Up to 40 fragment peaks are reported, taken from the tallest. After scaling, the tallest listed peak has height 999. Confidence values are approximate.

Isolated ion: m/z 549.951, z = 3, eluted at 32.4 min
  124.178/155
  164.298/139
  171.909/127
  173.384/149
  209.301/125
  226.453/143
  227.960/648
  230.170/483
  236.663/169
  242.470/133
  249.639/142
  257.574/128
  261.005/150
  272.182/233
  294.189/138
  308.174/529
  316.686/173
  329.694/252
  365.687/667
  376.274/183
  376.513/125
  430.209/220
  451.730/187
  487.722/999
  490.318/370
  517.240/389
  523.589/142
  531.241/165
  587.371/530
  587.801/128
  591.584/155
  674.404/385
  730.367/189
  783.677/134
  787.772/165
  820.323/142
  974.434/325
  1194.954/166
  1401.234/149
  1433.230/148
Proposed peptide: (tmt)-RNDDEDSPNK(tmt)
Posterior probability: 0.99
Modified residues: a TMT 6/10/11-plex tag on the N-terminus and a TMT 6/10/11-plex tag on K10 | Chemical formula: C61[13C]8H112N18[15N]2O26 | Monoisotopic mass: 1646.8266 Da | Share of listed intensity explained: 51% | Backbone bonds with an ion: 7 of 9 | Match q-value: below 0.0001 | From protein: Large ribosomal subunit protein eL31 (RpL31, Q9V597) | Location: 89-98 | Organism: Drosophila melanogaster | Order not shown by the fragments: R1-D3
Annotation:
376.274  y1
490.318  y2
587.371  y3
294.189  y3^2
674.404  y4
308.174  b3^2
730.367  b4
365.687  b4^2
430.209  b5^2
974.434  b6
487.722  b6^2
531.241  b7^2
230.170  intact tag

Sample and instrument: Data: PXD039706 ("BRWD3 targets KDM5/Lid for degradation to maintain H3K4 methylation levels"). Biological source: Drosophila melanogaster. The study asks how the Cul4-DDB1 substrate receptor BRWD3 controls H3K4 methylation in Drosophila. Anti-HA immunoprecipitates from embryos expressing BRWD3-HA and from Oregon-R control embryos (three biological replicates each) were TMT-labelled, pooled and analysed together to find BRWD3 interactors. Conditions of this sample: material: embryos; time: 18-24 h after egg laying; extract: anti-HA immunoprecipitation; mixed conditions: BRWD3-HA IP and Oregon-R control IP, 3 replicates each. The protease here was trypsin. Instrument and fragmentation method: Orbitrap Fusion, HCD.